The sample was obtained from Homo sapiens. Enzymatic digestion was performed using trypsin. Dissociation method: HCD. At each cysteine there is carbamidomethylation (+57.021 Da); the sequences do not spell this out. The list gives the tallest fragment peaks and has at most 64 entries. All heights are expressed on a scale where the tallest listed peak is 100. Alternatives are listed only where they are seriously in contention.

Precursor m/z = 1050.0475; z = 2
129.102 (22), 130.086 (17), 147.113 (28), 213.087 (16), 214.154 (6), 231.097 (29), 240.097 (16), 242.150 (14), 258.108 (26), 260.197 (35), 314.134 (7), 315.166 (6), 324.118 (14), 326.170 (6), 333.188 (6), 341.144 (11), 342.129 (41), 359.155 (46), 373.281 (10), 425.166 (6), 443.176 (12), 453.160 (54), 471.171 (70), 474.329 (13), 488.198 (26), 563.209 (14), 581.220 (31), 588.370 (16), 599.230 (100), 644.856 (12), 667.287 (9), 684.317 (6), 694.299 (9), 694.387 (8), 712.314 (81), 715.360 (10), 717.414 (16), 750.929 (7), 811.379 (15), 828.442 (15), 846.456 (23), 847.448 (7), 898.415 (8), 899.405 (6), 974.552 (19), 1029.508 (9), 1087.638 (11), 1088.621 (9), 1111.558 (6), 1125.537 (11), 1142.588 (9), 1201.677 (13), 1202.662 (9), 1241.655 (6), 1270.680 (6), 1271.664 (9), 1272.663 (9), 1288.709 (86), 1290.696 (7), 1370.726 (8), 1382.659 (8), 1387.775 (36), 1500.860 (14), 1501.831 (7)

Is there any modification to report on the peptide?
Yes, the peptide carries cyclisation to pyroglutamate on the N-terminus.

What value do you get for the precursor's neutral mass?
(m/z − 1.00728) × 2 = 2098.080 Da.

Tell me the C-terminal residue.
Residue: lysine (K).

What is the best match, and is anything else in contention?
(-17.03)-QETEQLVSNLKEENTLLK (99%)

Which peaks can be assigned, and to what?
b5 (599.23), y11 (1288.71), b6 (712.31), b4 (471.17), b4-H2O (453.16), int. TEQ (359.16), b3 (342.13), y12 (1387.78), y2 (260.20), b5-H2O (581.22), int. ET (231.10), y1 (147.11), int. EQ (258.11), int. ETEQ (488.20), y7 (846.46), y1-H2O (129.10), y8 (974.55), y1-NH3 (130.09), int. EQ-H2O (240.10), y5 (588.37), y6 (717.41), a2 (213.09), b7 (811.38), y7-H2O (828.44), int. QL (242.15), y13 (1500.86), b3-H2O (324.12), y10 (1201.68), y4 (474.33), a4 (443.18), y11++ (644.86), b10 (1125.54), y9 (1087.64), int. TEQ-H2O (341.14), y3 (373.28), b6-H2O (694.30), y12++ (694.39), b8 (898.42), a3 (314.13), y13++ (750.93), int. QL-CO (214.15), int. SNL (315.17), a6 (684.32)

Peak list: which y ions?
y1, y2, y3, y4, y5, y6, y7, y8, y9, y10, y11, y12 and y13.

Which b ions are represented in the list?
b3, b4, b5, b6, b7, b8 and b10.

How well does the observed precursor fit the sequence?
The theoretical value, m/z 1050.0470, yields a relative error of +0.5 ppm.

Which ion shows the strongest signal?
m/z 599.230 = b5; the first 5 residues (QETEQ), charge 1+.